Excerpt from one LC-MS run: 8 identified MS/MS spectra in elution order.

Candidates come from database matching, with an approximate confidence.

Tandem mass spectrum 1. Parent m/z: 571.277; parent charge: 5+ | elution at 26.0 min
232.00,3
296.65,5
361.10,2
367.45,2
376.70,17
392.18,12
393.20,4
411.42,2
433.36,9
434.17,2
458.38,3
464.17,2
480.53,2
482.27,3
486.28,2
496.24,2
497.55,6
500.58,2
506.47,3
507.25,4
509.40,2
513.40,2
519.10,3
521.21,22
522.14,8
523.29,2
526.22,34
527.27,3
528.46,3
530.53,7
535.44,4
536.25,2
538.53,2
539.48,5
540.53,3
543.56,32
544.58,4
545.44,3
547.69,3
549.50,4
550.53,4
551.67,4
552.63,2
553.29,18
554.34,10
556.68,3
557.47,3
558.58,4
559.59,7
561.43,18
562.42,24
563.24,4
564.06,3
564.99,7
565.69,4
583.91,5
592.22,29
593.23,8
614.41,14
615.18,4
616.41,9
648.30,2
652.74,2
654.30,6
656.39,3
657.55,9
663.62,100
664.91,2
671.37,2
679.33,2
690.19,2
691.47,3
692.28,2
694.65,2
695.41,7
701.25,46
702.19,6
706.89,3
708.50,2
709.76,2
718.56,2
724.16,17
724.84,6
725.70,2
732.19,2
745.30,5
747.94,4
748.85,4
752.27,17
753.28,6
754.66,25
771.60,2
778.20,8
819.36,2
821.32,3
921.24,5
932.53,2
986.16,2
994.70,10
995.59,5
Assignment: QSSHLSKHLLTHSSEPAFLC(cam)AEC(cam)GR 0.99
Intensity explained: 46%; Backbone bonds with an ion: 7 of 24; Precursor neutral mass: 2851.349 Da
Matched peaks: 376.70 = y6 2+; 392.18 = y3; 393.20 = y3 iso1; 433.36 = y7 2+; 521.21 = y4; 522.14 = y4 iso1; 553.29 = b5; 592.22 = y5; 593.23 = y5 iso1; 614.41 = b17 3+; 663.62 = b18 3+; 701.25 = b19 3+; 752.27 = y6; 753.28 = y6 iso1; 754.66 = b20 3+; 994.70 = b18 2+

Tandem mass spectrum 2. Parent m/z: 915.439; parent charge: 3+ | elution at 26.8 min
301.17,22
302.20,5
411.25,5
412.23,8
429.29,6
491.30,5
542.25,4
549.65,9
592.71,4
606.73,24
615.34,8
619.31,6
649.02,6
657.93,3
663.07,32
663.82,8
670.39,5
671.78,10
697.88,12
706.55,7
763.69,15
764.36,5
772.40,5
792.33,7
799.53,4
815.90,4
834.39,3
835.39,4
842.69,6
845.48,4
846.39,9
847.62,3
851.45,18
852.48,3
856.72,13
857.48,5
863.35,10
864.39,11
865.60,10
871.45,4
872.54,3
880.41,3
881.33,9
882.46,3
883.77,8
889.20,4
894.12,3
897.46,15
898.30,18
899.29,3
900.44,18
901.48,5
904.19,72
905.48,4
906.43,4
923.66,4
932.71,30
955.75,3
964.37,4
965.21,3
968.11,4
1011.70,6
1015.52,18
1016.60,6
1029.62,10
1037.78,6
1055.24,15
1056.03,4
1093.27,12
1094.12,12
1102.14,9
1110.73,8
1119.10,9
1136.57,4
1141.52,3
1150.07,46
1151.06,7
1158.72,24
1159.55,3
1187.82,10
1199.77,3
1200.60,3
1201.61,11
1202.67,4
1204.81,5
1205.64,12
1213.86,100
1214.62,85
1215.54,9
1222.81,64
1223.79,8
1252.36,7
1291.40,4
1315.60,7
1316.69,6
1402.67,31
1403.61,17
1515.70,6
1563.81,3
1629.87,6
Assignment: QLEHQSSAPHNISNWDTEQIQPGK 0.99
Intensity explained: 49%; Backbone bonds with an ion: 19 of 23; Precursor neutral mass: 2743.295 Da
Matched peaks: 301.17 = y3; 411.25 = y4-H2O; 412.23 = y4-NH3; 429.29 = y4; 491.30 = b4-NH3; 542.25 = y5; 619.31 = b5-NH3; 663.07 = b12-H2O 2+; 670.39 = y6; 671.78 = b12 2+; 772.40 = b14 2+; 799.53 = y7; 863.35 = b8-H2O; 864.39 = b8-NH3; 881.33 = b8; 900.44 = y8; 901.48 = y8 iso1; 932.71 = y16 2+; 968.11 = y17 2+; 1011.70 = y18 2+; 1015.52 = y9; 1016.60 = y9 iso1; 1055.24 = y19 2+; 1093.27 = b19-H2O 2+; 1102.14 = b19 2+; 1119.10 = y20 2+; 1158.72 = b20 2+; 1187.82 = y21 2+; 1201.61 = y10; 1202.67 = y10 iso1; 1213.86 = b21-H2O 2+; 1222.81 = b21 2+; 1252.36 = y22 2+; 1315.60 = y11; 1316.69 = y11 iso1; 1402.67 = y12; 1403.61 = y12 iso1; 1515.70 = y13; 1629.87 = y14

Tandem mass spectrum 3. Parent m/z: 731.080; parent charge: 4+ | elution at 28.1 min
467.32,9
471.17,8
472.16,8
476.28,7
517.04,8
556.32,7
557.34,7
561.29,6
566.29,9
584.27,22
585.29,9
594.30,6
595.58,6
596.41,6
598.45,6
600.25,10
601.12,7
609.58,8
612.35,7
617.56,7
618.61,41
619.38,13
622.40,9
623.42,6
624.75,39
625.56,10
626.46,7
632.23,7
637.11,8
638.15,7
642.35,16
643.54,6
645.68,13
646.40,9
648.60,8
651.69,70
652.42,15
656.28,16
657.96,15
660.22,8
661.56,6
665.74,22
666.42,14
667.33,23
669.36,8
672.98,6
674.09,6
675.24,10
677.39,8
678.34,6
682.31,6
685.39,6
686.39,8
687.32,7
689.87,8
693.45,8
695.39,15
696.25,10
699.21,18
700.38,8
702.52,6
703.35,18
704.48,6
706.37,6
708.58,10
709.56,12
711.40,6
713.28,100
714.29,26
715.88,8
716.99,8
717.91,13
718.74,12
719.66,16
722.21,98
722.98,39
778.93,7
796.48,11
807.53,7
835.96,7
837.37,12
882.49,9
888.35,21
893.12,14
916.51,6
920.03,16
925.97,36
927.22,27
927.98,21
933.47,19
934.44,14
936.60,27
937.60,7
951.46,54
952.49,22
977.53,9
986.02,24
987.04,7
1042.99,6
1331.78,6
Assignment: HEQFHNEM(ox)NFPEGGNSVNTNSQFIK 0.98
Intensity explained: 23%; Backbone bonds with an ion: 11 of 24; Precursor neutral mass: 2920.291 Da
Matched peaks: 622.40 = y5; 624.75 = b16 3+; 665.74 = b10 2+; 778.93 = b12 2+; 796.48 = y15 2+ or b21 3+; 807.53 = b13 2+; 835.96 = b14 2+; 837.37 = y7; 893.12 = b15 2+; 925.97 = b24 3+; 933.47 = y8-H2O; 934.44 = y8-H2O iso1; 936.60 = b16 2+; 951.46 = y8; 952.49 = y8 iso1; 986.02 = b17 2+; 1042.99 = b18 2+; 1331.78 = b23 2+

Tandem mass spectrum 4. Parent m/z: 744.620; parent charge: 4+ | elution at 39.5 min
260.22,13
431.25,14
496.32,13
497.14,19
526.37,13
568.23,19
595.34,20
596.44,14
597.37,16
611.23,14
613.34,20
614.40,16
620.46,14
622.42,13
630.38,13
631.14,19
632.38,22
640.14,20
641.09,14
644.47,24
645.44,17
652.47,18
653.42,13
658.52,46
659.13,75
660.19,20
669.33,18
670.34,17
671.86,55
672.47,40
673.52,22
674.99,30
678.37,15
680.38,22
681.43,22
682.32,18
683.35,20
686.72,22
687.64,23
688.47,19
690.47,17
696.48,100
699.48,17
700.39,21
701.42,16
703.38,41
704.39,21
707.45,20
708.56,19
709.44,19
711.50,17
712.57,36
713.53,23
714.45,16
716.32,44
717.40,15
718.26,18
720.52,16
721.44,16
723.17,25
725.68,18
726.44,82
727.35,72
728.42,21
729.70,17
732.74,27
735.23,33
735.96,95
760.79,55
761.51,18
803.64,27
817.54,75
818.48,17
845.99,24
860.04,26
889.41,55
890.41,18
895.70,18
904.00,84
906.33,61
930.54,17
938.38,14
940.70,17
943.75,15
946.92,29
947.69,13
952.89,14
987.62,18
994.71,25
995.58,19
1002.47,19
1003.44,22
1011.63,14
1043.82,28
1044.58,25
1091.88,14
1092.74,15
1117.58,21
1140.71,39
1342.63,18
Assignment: HEMVAKPPVIC(cam)SHFPQDLWAEQDIK 0.99
Intensity explained: 29%; Backbone bonds with an ion: 11 of 24; Precursor neutral mass: 2974.451 Da
Matched peaks: 260.22 = y2; 497.14 = b4; 568.23 = b5; 632.38 = y5; 671.86 = y11 2+; 678.37 = b6-H2O; 696.48 = b6 or b18 3+; 703.38 = y6; 704.39 = y6 iso1; 760.79 = y19 3+; 817.54 = b14 2+; 889.41 = y7; 904.00 = y23 3+; 906.33 = b23 3+; 987.62 = b17 2+; 1002.47 = y8; 1117.58 = y9; 1140.71 = y19 2+; 1342.63 = y11

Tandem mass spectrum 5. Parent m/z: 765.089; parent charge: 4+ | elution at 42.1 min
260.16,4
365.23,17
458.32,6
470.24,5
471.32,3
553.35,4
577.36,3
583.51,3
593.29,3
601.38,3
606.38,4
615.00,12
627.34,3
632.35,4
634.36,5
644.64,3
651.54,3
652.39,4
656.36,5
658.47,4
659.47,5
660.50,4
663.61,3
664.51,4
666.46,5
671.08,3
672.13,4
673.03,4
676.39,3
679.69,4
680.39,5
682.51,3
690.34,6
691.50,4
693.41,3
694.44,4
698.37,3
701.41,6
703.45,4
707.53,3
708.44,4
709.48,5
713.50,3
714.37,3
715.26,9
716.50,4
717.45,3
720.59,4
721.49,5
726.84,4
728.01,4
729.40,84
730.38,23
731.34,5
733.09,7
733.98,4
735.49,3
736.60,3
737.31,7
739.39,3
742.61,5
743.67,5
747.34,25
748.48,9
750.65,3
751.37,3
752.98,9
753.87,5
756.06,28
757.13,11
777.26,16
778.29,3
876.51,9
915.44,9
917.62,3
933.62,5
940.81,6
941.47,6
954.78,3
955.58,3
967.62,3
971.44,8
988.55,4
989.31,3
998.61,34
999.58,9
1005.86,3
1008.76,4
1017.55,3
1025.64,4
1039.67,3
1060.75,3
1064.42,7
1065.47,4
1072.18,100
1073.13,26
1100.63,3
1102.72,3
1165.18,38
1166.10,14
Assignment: HEM(ox)VDEPPVVC(cam)SHFAEDFWPEQDIK 0.99
Intensity explained: 44%; Backbone bonds with an ion: 7 of 24; Precursor neutral mass: 3056.327 Da
Matched peaks: 260.16 = y2; 365.23 = y6 2+; 632.35 = y5; 715.26 = b18 3+; 729.40 = y6; 730.38 = y6 iso1; 777.26 = b19 3+; 876.51 = b15 2+; 915.44 = y7; 971.44 = b24 3+; 998.61 = b17 2+; 1072.18 = b18 2+; 1165.18 = b19 2+

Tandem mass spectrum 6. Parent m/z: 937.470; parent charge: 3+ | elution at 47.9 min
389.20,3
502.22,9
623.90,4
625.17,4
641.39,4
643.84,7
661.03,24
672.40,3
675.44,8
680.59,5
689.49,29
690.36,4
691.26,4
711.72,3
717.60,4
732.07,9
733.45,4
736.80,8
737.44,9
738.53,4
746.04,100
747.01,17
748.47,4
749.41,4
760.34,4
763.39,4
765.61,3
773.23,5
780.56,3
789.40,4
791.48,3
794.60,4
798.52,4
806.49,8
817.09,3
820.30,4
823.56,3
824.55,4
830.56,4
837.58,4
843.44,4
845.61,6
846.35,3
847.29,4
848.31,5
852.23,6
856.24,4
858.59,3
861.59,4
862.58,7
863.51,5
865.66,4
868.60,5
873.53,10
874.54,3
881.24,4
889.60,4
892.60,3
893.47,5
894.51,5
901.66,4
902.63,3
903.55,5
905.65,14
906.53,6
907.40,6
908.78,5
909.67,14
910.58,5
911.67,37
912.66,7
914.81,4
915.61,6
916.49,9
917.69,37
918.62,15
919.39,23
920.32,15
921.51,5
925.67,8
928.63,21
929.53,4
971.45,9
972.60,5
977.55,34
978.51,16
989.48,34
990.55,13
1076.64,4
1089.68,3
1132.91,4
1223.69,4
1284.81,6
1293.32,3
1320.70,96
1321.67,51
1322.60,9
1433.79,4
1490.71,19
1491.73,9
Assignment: HSLHLNSSIPC(cam)MIPFVPVAYDTSPK 0.90
Intensity explained: 54%; Backbone bonds with an ion: 7 of 24; Precursor neutral mass: 2809.388 Da
Matched peaks: 661.03 = y12 2+; 689.49 = b12 2+; 736.80 = b13-H2O 2+; 746.04 = b13 2+; 763.39 = y7-H2O; 789.40 = b7; 911.67 = y16 2+; 917.69 = b16 2+; 971.45 = b9-H2O; 972.60 = b9-H2O iso1; 977.55 = y9; 978.51 = y9 iso1; 989.48 = b9; 990.55 = b9 iso1; 1076.64 = y10; 1223.69 = y11; 1320.70 = y12; 1321.67 = y12 iso1; 1433.79 = y13; 1490.71 = b13; 1491.73 = b13 iso1

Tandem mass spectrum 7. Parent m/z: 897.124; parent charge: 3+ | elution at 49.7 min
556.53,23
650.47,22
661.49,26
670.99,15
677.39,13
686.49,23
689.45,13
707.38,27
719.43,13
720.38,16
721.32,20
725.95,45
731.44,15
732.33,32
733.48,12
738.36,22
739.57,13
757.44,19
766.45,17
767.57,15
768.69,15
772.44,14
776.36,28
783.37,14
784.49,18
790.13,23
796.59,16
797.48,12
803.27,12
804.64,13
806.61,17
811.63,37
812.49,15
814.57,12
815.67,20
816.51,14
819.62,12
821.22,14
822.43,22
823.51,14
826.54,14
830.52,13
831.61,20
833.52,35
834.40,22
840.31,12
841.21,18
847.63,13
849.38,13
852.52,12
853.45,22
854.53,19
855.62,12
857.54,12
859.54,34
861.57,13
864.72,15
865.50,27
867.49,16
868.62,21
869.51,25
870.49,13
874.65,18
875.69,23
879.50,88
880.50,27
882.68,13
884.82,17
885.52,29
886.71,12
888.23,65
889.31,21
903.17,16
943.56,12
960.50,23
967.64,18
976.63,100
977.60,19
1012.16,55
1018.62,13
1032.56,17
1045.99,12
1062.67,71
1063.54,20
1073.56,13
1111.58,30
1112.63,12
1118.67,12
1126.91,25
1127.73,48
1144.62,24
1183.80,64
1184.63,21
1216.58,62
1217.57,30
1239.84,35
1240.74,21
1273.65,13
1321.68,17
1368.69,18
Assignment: LPILETAFPAGEPHPSPLDSIMSNR 0.99
Intensity explained: 29%; Backbone bonds with an ion: 12 of 24; Precursor neutral mass: 2688.350 Da
Matched peaks: 677.39 = y12 2+; 707.38 = y6; 725.95 = y13 2+; 738.36 = b7; 822.43 = y7; 823.51 = y7 iso1; 859.54 = y24 3+; 885.52 = b8; 886.71 = b8 iso1; 903.17 = y17 2+; 976.63 = y18 2+; 1012.16 = y19 2+; 1032.56 = y9; 1062.67 = y20 2+; 1183.80 = y22 2+; 1216.58 = y11; 1217.57 = y11 iso1; 1239.84 = b12 or y23 2+

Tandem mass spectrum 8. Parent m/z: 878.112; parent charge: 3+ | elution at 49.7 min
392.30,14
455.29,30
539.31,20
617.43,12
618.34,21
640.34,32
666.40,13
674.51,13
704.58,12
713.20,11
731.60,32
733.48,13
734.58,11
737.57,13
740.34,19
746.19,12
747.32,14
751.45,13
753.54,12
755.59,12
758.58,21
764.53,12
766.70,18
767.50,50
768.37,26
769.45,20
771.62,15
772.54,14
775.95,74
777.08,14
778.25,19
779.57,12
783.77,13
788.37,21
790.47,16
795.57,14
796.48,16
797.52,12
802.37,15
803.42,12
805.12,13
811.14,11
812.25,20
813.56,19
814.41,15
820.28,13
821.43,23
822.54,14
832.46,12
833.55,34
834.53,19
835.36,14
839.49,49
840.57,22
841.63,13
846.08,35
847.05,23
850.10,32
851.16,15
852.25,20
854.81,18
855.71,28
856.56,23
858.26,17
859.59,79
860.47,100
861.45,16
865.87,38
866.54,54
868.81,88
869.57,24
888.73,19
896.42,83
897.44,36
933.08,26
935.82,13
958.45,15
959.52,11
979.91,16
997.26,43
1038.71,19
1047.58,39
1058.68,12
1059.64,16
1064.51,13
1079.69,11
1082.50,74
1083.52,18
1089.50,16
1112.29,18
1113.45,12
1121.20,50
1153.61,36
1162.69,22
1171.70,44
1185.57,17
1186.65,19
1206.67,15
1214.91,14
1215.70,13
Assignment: QNAPHITATPTSFLAWGAQTFTSGK 0.99
Intensity explained: 36%; Backbone bonds with an ion: 11 of 24; Precursor neutral mass: 2631.314 Da
Matched peaks: 392.30 = y4; 539.31 = y5; 640.34 = y6; 768.37 = y7; 775.95 = b15 2+; 821.43 = y8-H2O; 822.54 = y8-H2O iso1; 833.55 = b8; 834.53 = b8 iso1; 839.49 = y8; 840.57 = y8 iso1; 850.10 = y16 2+; 868.81 = b16 2+; 896.42 = y9; 933.08 = b18 2+; 997.26 = b19 2+; 1047.58 = b20 2+; 1064.51 = y10-H2O; 1082.50 = y10; 1083.52 = y10 iso1; 1121.20 = b21 2+; 1153.61 = y11; 1171.70 = b22 2+

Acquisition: Sample details: run type: standard; material: synthetic tryptic peptide pool. Fragment spectra were generated by CID and measured on Orbitrap Fusion ETD. Fragment m/z values are accurate only to about 0.5. Sample: chemically synthesised peptides.